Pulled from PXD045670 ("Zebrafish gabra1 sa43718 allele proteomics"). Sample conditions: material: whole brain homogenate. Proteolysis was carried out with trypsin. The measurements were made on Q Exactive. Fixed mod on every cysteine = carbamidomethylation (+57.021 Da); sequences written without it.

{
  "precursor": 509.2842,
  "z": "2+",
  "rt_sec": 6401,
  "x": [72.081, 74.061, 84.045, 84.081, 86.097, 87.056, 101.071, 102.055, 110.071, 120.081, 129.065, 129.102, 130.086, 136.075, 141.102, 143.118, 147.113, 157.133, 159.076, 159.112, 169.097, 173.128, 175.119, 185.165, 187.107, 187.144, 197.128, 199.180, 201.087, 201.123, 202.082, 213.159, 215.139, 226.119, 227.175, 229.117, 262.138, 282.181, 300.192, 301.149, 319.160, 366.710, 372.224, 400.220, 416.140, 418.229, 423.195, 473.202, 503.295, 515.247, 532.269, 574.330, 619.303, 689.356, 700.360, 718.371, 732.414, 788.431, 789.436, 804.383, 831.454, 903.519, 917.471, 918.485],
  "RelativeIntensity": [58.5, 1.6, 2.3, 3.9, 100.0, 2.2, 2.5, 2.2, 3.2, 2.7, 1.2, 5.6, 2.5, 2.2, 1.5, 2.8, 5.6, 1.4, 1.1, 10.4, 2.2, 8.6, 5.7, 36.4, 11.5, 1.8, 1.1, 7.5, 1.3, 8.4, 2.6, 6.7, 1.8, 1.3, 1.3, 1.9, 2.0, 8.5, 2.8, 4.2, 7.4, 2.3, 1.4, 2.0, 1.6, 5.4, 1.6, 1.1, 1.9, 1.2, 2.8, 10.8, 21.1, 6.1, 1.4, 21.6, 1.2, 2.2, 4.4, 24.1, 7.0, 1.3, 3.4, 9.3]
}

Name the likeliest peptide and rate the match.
{"VSIVSNVGDK": "99%"}

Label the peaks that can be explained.
| m/z | ion |
|---|---|
| 147.113 | y1 |
| 262.138 | y2 |
| 319.160 | y3 |
| 418.229 | y4 |
| 532.269 | y5 |
| 619.303 | y6 |
| 718.371 | y7 |
| 831.454 | y8 |
| 918.485 | y9 |
| 187.107 | b2 |
| 300.192 | b3 |
| 129.102 | y1-H2O |
| 130.086 | y1-NH3 |
| 301.149 | y3-H2O |
| 400.220 | y4-H2O |
| 515.247 | y5-NH3 |
| 700.360 | y7-H2O |
| 169.097 | b2-H2O |
| 282.181 | b3-H2O |
| 159.112 | a2 |
| 173.128 | SI-CO internal |
| 185.165 | IV-CO internal |
| 201.123 | SI internal |
| 202.082 | SN internal |
| 213.159 | IV internal |
| 72.081 | immonium V |
| 84.081 | immonium K-NH3 |
| 86.097 | immonium L/I |
| 87.056 | immonium N |

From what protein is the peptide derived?
Neuronal growth regulator 1 (negr1, A0A8M3B3I9), residues 90 to 99.

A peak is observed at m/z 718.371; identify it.
The peak at m/z 718.371 comes from y7, that is, the last 7 residues (VSNVGDK), charge 1+.

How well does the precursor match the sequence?
By calculation the m/z is 509.2824, which means an error of +3.6 ppm.

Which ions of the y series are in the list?
y1, y2, y3, y4, y5, y6, y7, y8 and y9.